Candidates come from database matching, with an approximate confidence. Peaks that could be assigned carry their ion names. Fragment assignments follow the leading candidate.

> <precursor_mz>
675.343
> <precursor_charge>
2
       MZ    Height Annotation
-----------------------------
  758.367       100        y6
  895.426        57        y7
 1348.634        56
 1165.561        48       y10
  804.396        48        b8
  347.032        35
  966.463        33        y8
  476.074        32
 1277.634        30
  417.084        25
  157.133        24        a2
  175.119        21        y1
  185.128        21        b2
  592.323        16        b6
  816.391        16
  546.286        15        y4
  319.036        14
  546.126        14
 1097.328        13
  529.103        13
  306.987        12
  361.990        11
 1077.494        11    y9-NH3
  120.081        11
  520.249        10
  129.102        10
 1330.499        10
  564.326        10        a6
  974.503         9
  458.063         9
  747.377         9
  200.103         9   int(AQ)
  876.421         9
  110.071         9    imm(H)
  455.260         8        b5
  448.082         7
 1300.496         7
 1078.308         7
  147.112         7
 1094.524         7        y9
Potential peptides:
  AIAQAHPDELER (0.99)
Chemical formula: C57H92N18O20 | Monoisotopic mass: 1348.6735 Da | Share of listed intensity explained: 54% | Bonds covered: 7 of 11 | Stretches of unproven order: A1-I2, P7-D8, E9-E11

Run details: Peptides were produced with trypsin as the protease. Where isotope peaks gave a fragment's charge, it was converted to its singly charged m/z.